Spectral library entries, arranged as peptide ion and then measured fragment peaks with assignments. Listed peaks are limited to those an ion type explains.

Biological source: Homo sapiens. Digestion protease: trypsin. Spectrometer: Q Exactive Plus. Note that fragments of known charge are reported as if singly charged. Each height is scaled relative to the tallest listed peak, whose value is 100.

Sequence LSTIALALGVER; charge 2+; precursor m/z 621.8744
102.0554 3 immonium E
173.1285 11 a2
175.1186 6 y1
185.1283 5 internal IA
201.1239 14 b2
284.1599 39 b3-H2O
302.1721 7 b3
373.2113 4 internal STIA
460.2516 41 y4
468.2755 4 b5-H2O
573.3362 31 y5
644.3716 61 y6
757.4598 49 y7
828.4938 100 y8
1042.6213 5 y10
1129.6604 5 y11
Reliability: 0.99

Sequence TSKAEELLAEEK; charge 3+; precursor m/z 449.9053
102.0555 14 immonium E
129.1024 27 y1-H2O
147.1130 17 y1
201.0870 8 internal AE
258.1448 17 y2-H2O
276.1550 28 y2
323.6560 6 b6++
387.1872 12 y3-H2O
405.1967 9 y3
443.2158 7 internal AEEL
476.2347 100 y4
517.2598 7 b5
571.3115 10 y5-H2O
589.3192 85 y5
628.2928 9 b6-H2O
646.3027 56 b6
702.4048 9 y6
731.3937 7 a7
741.3807 10 b7-H2O
759.3888 34 b7
1246.6522 15 y11
Reliability: 0.99

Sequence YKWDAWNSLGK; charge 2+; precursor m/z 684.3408
129.1024 100 y1-H2O
136.0759 11 immonium Y
159.0917 3 immonium W
204.1344 9 y2
275.1384 4 b2-NH3
292.1643 29 b2
478.2423 5 b3
675.8321 17 precursor-NH3++
775.4023 5 y7
890.4298 26 y8
1076.5166 82 y9
1204.6099 12 y10
Reliability: 0.99

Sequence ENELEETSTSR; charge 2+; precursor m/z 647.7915
102.0550 13 a1
175.1190 7 y1
226.0817 24 b2-H2O
243.1339 6 internal EL
244.0920 18 b2
262.1503 6 y2
355.1239 41 b3-H2O
363.1964 9 y3
373.1356 22 b3
450.2311 17 y4
468.2049 16 b4-H2O
551.2775 34 y5
662.3124 6 y6-H2O
680.3197 69 y6
791.3507 13 y7-H2O
809.3615 100 y7
922.4437 45 y8
1051.4908 19 y9
Reliability: 0.99

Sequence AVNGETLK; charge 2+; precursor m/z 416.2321
129.1024 8 y1-H2O
130.0865 4 y1-NH3
143.1179 82 a2
147.1128 7 y1
171.1127 22 b2
260.1967 3 y2
301.1147 2 internal NGE
361.2438 5 y3
380.7116 2 y7++
402.1617 3 internal NGET
547.3082 15 y5
643.3392 2 y6-H2O
644.3248 13 y6-NH3
661.3513 100 y6
760.4203 3 y7
Reliability: 0.99

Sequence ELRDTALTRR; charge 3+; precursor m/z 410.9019
102.0553 5 a1
112.0872 7 immonium R-NH3
175.1189 35 y1
215.1384 7 a2
225.1229 3 b2-H2O
264.6651 4 y4-NH3++
273.1793 5 y4++
415.2408 19 y3-NH3
432.2697 9 y3
442.2755 4 internal ALTR
514.2612 28 b4
528.3256 13 y4-NH3
597.3015 7 b5-H2O
615.3080 7 b5
668.3339 7 b6-H2O
686.3439 15 b6
717.4365 100 y6
832.4669 38 y7
971.5369 32 y8-NH3
1056.5833 21 b9
1084.6198 11 y9-NH3
Reliability: 0.99